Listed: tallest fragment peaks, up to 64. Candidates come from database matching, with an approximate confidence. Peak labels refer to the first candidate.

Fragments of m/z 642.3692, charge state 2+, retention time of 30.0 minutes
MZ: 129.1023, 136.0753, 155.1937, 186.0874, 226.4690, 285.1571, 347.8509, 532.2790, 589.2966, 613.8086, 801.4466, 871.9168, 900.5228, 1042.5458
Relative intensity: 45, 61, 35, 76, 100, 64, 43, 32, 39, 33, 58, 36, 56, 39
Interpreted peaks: {"532.2790": "y6", "589.2966": "y7", "801.4466": "y9", "900.5228": "y10", "186.0874": "b2", "285.1571": "b3", "129.1023": "y1-H2O"}
Candidates:
1) GQVVVVLGPSGSGK (good, 90%)
Elemental formula: C56H98N16O18
Calculated monoisotopic mass: 1282.7245 Da
Share of listed intensity explained: 52%
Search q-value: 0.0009
Precursor neutral mass: 1282.724 Da
Residues whose order the peaks leave open: G1-Q2, V6-L7, P9-K14

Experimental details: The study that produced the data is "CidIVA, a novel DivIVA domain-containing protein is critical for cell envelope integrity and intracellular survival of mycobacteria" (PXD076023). Sample details: organism: Mycobacterium smegmatis; material: cell lysate immunoprecipitate; treatment: anti-FLAG pull-down; time: 12 h growth. The protease here was trypsin. The measurements used orbitrap as the mass spectrometer and HCD for fragmentation.